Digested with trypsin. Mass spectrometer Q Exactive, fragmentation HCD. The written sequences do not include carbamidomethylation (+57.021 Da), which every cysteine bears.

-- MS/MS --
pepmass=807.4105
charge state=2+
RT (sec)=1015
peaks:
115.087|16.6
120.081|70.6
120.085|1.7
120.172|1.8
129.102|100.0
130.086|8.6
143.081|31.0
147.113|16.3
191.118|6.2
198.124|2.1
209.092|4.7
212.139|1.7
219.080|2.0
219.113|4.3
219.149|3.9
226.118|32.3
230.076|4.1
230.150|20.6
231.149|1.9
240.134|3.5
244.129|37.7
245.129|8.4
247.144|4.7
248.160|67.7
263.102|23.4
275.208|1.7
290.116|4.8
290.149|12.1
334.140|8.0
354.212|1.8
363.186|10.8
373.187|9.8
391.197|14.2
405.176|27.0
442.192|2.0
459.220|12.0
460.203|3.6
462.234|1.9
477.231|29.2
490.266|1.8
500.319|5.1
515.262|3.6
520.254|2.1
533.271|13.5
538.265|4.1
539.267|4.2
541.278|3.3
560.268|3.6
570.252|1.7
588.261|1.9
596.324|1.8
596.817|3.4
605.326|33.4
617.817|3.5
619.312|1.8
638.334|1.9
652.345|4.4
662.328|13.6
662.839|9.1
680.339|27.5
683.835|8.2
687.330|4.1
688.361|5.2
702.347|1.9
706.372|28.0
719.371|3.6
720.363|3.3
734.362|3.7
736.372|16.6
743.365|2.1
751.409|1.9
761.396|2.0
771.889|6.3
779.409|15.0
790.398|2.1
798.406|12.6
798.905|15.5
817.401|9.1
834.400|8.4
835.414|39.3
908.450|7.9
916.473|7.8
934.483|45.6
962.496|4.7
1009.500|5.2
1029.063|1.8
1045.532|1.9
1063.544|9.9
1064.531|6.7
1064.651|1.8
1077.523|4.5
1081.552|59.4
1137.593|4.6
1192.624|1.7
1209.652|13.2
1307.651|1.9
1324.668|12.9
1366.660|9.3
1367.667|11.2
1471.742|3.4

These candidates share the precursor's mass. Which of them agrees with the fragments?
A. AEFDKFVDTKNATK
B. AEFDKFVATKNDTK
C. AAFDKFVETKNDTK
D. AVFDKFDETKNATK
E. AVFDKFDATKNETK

Chosen: C (AAFDKFVETKNDTK).

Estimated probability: 0.99
Assignments: 129.102 = y1-H2O; 120.081 = imm. F; 248.160 = y2; 1081.552 = y9; 934.483 = y8; 835.414 = y7; 244.129 = int(DK); 605.326 = y5; 143.081 = b2; 477.231 = y4; 706.372 = y6; 680.339 = b6; 405.176 = b4; 263.102 = int(FD); 230.150 = y2-H2O; 736.372 = y12^2; 115.087 = a2; 147.113 = y1; 798.905 = p-NH3^2; 779.409 = b7; 391.197 = int(FDK); 662.328 = b6-H2O; 533.271 = b5; 1209.652 = y10; 1324.668 = y11; 798.406 = p-H2O^2; 290.149 = b3; 459.220 = y4-H2O; 1367.667 = b12+i; 363.186 = y3; 1063.544 = y9-H2O; 1366.660 = b12; 817.401 = y7-H2O; 662.839 = y11^2; 130.086 = y1-NH3; 683.835 = b12^2; 334.140 = int(AFD); 908.450 = b8; 916.473 = y8-H2O; 1064.531 = y9-NH3; 771.889 = y13^2; 191.118 = int(AF-CO); 688.361 = y6-H2O; 1009.500 = b9; 247.144 = int(FV); 1137.593 = b10; 652.345 = a6; 219.113 = int(AF); 230.076 = int(ND); 538.265 = int(FDKF); 219.149 = int(FV-CO); 734.362 = b13^2; 460.203 = y4-NH3; 515.262 = b5-H2O; 596.817 = y10-NH3^2; 1471.742 = y12; 541.278 = y9^2; 761.396 = b7-H2O; 462.234 = int(AFDK); 1307.651 = y11-NH3; 751.409 = a7; 490.266 = int(DKFV); 596.324 = y10-H2O^2; 1192.624 = y10-NH3